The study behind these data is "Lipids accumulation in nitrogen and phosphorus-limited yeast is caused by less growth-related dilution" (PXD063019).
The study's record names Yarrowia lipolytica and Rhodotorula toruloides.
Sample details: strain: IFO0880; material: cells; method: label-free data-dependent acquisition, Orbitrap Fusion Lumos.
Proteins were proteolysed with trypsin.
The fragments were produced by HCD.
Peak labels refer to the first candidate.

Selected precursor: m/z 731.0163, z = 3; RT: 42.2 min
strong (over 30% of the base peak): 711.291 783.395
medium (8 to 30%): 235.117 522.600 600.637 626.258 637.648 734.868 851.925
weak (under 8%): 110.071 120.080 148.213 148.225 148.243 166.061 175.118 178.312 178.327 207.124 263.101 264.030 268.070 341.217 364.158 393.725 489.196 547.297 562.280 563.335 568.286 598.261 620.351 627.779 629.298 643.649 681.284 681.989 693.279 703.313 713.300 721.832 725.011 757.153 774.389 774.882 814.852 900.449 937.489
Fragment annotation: 175.118: y(1); 563.335: y(5); 620.351: y(6); 937.489: y(9); 547.297: y(10)++; 734.868: y(13)++; 783.395: y(14)++; 851.925: y(15)++; 900.449: y(16)++; 600.637: y(16)+++; 643.649: y(17)+++; 681.989: y(18)+++; 263.101: b(2); 489.196: b(4); 626.258: b(5); 627.779: b(10)++; 814.852: b(14)++; 774.389: y(14)-H2O++; 774.882: y(14)-NH3++; 598.261: a(5); 725.011: p-H2O+++; 207.124: int. PH-CO; 235.117: int. PH; 364.158: int. EPH; 629.298: int. PPYDR; 110.071: immonium H; 120.080: immonium F
Leading candidate: FDEPHPPYDRPGYGPPPPR (prob. 0.99)
Mass error: -0.6 ppm
Bonds covered: 11 of 18
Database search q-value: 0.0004
Observed mass: 2190.027 Da
Order not shown by the fragments: P7-D9, P11-Y13